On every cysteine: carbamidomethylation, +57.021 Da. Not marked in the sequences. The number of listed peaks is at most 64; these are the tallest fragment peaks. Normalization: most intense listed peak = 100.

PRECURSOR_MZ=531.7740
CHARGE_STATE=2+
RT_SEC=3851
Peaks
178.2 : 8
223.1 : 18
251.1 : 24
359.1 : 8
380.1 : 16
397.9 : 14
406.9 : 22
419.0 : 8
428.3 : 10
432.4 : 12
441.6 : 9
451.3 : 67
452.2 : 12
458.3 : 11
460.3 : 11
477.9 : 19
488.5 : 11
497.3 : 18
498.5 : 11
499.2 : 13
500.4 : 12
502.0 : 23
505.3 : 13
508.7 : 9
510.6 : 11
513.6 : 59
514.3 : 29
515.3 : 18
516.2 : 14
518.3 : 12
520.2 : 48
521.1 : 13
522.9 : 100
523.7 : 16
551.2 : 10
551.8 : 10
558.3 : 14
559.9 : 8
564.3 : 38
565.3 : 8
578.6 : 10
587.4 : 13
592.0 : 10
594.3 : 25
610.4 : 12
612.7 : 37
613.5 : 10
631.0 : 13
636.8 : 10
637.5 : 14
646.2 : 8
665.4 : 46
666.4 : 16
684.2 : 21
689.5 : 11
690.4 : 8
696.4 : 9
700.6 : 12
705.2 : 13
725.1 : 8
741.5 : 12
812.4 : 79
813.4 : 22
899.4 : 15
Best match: YSFTLFER (almost certain)
Modified residues: none
Theoretical neutral mass: 1061.5182 Da
Error: +14.3 ppm
Precursor neutral mass: 1061.533 Da
Stretches of unproven order: F6-R8
Assigned peaks:
  223.1 a2
  251.1 b2
  380.1 b3-18
  406.9 y6(2+)
  451.3 y3
  452.2 y3 isotope
  499.2 b4
  522.9 p-18(2+)
  564.3 y4
  565.3 y4 isotope
  594.3 b5-18
  665.4 y5
  666.4 y5 isotope
  812.4 y6
  813.4 y6 isotope
  899.4 y7

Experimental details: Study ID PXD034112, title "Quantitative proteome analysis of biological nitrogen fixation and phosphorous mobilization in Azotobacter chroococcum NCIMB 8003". Conditions of this sample: organism: Azotobacter chroococcum; strain: NCIMB 8003; material: cells. Digestion was done with trypsin. MS2 spectra: CID, acquired on Orbitrap Fusion. Fragment masses are of low resolution, good to about 0.5 m/z.